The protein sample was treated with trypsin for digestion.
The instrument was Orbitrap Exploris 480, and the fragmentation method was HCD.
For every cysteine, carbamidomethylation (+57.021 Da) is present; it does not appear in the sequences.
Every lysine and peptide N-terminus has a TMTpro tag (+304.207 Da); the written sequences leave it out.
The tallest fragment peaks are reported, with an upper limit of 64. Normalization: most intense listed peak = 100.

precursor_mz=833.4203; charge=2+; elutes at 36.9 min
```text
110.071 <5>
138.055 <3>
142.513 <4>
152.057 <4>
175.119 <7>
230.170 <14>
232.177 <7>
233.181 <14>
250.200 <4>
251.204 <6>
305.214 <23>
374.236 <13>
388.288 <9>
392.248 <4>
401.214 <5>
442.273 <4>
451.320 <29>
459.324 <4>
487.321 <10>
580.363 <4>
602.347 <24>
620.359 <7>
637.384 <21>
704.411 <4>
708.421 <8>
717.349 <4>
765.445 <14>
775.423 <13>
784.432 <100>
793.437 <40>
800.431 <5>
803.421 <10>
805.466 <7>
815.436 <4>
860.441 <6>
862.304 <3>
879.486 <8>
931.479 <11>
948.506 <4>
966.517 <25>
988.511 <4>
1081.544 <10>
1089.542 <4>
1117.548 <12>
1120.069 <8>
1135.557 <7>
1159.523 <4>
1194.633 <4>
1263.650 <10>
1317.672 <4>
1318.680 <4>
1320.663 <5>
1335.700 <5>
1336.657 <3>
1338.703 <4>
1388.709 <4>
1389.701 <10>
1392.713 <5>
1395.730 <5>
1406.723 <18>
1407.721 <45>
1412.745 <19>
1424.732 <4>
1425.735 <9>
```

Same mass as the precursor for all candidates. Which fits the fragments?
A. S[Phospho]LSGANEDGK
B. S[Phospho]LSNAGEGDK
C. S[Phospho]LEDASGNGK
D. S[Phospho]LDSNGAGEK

Best fit: D
The matched b and y ions number 3 for A, 3 for B, 3 for C and 9 for D.

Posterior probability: 99%
Identified fragments: 451.32 y1+ | 580.36 y2+ | 637.38 y3+ | 708.42 y4+ | 765.45 y5+ | 879.49 y6+ | 966.52 y7+ | 1081.54 y8+ | 1194.63 y9+ | 620.36 y3-NH3+ | 948.51 y7-H2O+ | 487.32 b2-H3PO4+ | 602.35 b3-H3PO4+ | 803.42 b5-H3PO4+ | 860.44 b6-H3PO4+ | 931.48 b7-H3PO4+ | 988.51 b8-H3PO4+ | 1117.55 b9-H3PO4+ | 784.43 prec-H3PO4++ | 305.21 intact tag